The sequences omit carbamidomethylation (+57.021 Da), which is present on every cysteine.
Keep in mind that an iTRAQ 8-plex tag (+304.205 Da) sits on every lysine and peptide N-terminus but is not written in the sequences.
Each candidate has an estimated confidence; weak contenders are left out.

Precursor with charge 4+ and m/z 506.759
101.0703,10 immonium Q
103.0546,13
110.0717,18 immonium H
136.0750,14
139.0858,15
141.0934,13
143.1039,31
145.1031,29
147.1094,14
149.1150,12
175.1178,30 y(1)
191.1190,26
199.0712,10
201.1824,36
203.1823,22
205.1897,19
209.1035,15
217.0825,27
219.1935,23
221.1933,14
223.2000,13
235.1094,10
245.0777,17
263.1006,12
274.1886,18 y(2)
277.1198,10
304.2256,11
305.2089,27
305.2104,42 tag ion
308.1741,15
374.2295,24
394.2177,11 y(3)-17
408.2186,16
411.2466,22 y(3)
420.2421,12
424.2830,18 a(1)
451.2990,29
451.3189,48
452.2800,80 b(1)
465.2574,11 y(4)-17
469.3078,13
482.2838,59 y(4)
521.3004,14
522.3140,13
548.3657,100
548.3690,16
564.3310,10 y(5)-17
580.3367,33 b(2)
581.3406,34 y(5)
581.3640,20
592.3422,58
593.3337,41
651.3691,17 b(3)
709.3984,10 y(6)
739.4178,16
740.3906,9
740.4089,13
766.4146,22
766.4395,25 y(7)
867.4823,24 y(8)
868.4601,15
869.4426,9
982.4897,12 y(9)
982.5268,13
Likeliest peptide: FQAFDEDTGQVAHVR
Reliability: near certain
Modified residues: only the fixed ones
Chemical formula: C82[13C]7H134N25[15N]O28
Calculated mass: 2023.0066 Da
Intensity explained: 34%
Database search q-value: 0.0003
Taxon: Felis catus
Observed mass: 2023.007 Da

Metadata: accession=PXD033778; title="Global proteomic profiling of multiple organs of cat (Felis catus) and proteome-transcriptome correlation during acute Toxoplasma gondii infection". The origin of the sample is Felis catus. Recorded for this sample: time: 7 days post-infection. Proteolytic enzyme: trypsin. These spectra were measured on TripleTOF 5600.